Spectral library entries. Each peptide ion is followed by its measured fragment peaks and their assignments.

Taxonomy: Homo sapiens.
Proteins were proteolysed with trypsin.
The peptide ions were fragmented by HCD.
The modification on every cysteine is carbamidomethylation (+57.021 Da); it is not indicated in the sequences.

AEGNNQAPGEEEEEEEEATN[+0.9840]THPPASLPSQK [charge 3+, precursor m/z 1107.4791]
<peaks>
147.112=2 "y1"
173.092=4 "a2"
201.087=7 "b2"
239.114=2 "internal-TH"
243.108=4 "internal-NQ"
258.109=2 "b3"
286.114=4 "internal-GNN"
303.140=2
314.147=3 "internal-NQA"
372.151=3 "b4"
380.120=3
397.147=3
398.131=2
413.168=2 "internal-PGEE"
414.175=4 "internal-GNNQ"
428.185=3 "internal-NNQA"
429.090=2
434.131=2
441.172=3
445.635=4
451.157=7
452.139=2
459.256=21 "y4"
462.761=6 "y9++"
468.183=7 "b5-H2O"
469.167=8 "b5-NH3"
485.211=6
486.193=13 "b5"
503.220=6
512.210=2
522.194=3
535.175=2
543.212=2
552.202=2
562.191=2
569.231=3
572.339=2 "y5"
574.258=2
579.213=5
580.198=15
581.815=9 "y11++"
596.241=8 "b6-H2O"
597.226=25 "b6-NH3"
614.253=17 "b6"
623.243=6
633.224=3
634.206=2
639.325=6 "y12++"
640.268=7
650.251=4
651.235=14
657.294=5 "a7"
659.373=4 "y6"
667.279=8 "b7-H2O"
668.263=37 "b7-NH3"
671.255=3 "internal-PGEEEE"
685.290=35 "b7"
689.852=5 "y13++"
725.369=3 "y14++"
790.388=2
800.296=3
827.466=3 "y8"
879.389=7
879.722=14
903.069=3
919.437=3
924.516=45 "y9"
929.339=3
946.094=2
951.384=2 "b10-NH3"
983.448=2 "y18++"
983.966=2
1047.973=4 "y19++"
1058.379=4
1061.574=5 "y10"
1090.454=2
1095.805=3
1101.478=4 "precursor-H2O+++"
1101.807=10 "precursor-NH3+++"
1112.495=3 "y20++"
1162.621=19 "y11"
1177.019=7 "y21++"
1187.418=3
1242.043=3
1258.452=3
1270.050=7 "y23++"
1277.645=6 "y12"
1309.571=9 "y24-H2O++"
1318.575=100 "y24++"
1345.096=3 "y25-H2O++"
1354.094=19 "y25++"
1378.687=3 "y13"
1410.110=4
1419.115=3
1449.735=3 "y14"
1474.534=8
1475.146=2 "y27++"
1475.559=2
1578.783=3 "y15"
1712.641=5
</peaks>
How sure: almost certain

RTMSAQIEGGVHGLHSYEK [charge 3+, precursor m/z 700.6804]
<peaks>
101.071=8 "immonium Q"
102.055=15 "immonium E"
110.072=72 "immonium H"
124.039=10
129.102=41 "y1-H2O"
130.086=27 "y1-NH3"
136.076=20 "immonium Y"
147.113=40 "y1"
188.037=9
195.087=6 "internal-HG"
205.064=22
223.108=5
240.134=10
249.159=6
258.144=28 "y2-H2O"
276.101=19
276.155=19 "y2"
308.171=7 "internal-HGL"
338.165=9 "b6++"
347.138=5
394.707=5 "b7++"
439.218=13 "y3"
445.230=6 "internal-HGLH"
458.217=6 "b4-H2O"
459.227=6 "b8++"
476.227=10 "b4"
485.740=54 "y8++"
519.270=6 "a5"
525.599=9
526.250=20 "y4"
535.274=6 "y9++"
547.265=38 "b5"
554.944=7
563.782=8 "y10++"
564.292=13
578.303=6
592.296=19 "y11++"
620.316=7
634.315=22 "b12++"
645.298=7 "y5-H2O"
647.329=11 "a6"
648.321=6
649.340=11
651.978=6
658.343=5
662.824=39 "b13++"
663.318=36
675.324=100 "b6"
677.321=8
687.311=9
689.006=6
694.677=17 "precursor-H2O+++"
695.011=26 "precursor-NH3+++"
705.370=10
713.372=6
719.367=21 "b14++"
760.413=16 "a7"
773.898=19
776.390=11 "y6"
779.402=7
787.895=24 "b15++"
788.403=43 "b7"
812.400=8
813.405=10
813.897=5
815.405=9 "y7-H2O"
822.407=25 "b16-H2O++"
824.368=9
831.411=15 "b16++"
833.413=58 "y7"
889.453=10 "a8"
890.444=8
899.445=6 "b8-H2O"
903.940=10 "b17-H2O++"
904.435=12 "b17-NH3++"
910.406=5
912.942=6 "b17++"
913.445=9 "b17++ 13C"
917.449=32 "b8"
926.456=8
963.467=6 "y18-H2O++"
968.956=5 "b18-NH3++"
970.473=42 "y8"
974.473=8 "b9"
977.464=22 "b18++"
983.468=26
1031.492=43 "b10"
1037.476=10
1054.506=27
1102.565=45 "a11"
1125.543=17
1126.557=18 "y10"
1130.561=48 "b11"
1183.584=24 "y11"
1196.576=12
1267.616=6 "b12"
1294.613=6 "y12-H2O"
1312.627=17 "y12"
1437.719=6 "b14"
1438.728=6 "b14 13C"
</peaks>
How sure: almost certain

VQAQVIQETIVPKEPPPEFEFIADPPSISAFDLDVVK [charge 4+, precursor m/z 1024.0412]
<peaks>
282.144=3 "b3-NH3"
299.171=10 "b3"
300.151=3
328.159=2 "internal-QAQ"
345.250=4 "y3"
355.198=4 "internal-PKE"
377.219=4
395.228=4 "internal-PPSI"
410.201=3 "b4-NH3"
412.256=3 "internal-AQVI"
421.208=7 "internal-EPPP"
427.229=9 "b4"
447.223=4 "internal-FIAD"
452.250=3 "internal-PKEP"
460.274=3 "y4"
482.262=3 "internal-PPSIS"
490.265=4
499.271=3
509.273=3 "b5-NH3"
526.305=12 "b5"
526.761=3
535.280=2
540.317=4
546.806=12
549.302=2 "internal-PKEPP"
553.298=4 "internal-PPSISA"
555.812=3
568.269=2
571.308=3
573.361=7 "y5"
598.269=3
600.270=4 "internal-PPEFE"
605.345=4
639.383=11 "b6"
645.850=5 "y12++"
666.381=3
684.394=2
688.390=4 "y6"
694.377=100 "y13++"
697.317=14 "internal-PPPEFE"
700.360=2
767.443=5 "b7"
770.409=2
775.398=17
782.444=3 "b14++"
783.462=3
797.411=3
815.393=10
835.456=6 "y7"
844.387=5
865.482=3
874.469=4
879.478=3
894.481=3
896.481=8 "b8"
906.493=6 "y8"
922.466=10
928.474=3
957.471=4
964.544=3
976.501=3 "y9-NH3"
979.520=11 "b9-H2O"
982.558=5
992.545=7 "b18++"
993.529=24 "y9"
997.529=9 "b9"
1028.507=3
1033.499=3
1043.503=15
1046.490=6
1051.509=39
1066.577=3
1069.536=4
1092.605=14 "b10-H2O"
1106.608=4 "y10"
1110.616=10 "b10"
1130.597=4 "b20++"
1142.572=7
1143.541=21
1150.579=10
1152.571=3
1170.587=3
1191.677=5 "b11-H2O"
1192.671=5 "b11-NH3"
1193.649=10 "y11"
1198.579=14
1209.684=21 "b11"
1241.639=8
1290.695=27 "y12"
1297.651=4
1311.657=8
1336.749=3
1369.731=4 "y13-H2O"
1382.702=4
1387.748=96 "y13"
1497.730=23
1502.775=20 "y14"
1563.875=13 "b14"
1573.815=13 "y15"
1596.797=5
</peaks>
How sure: almost certain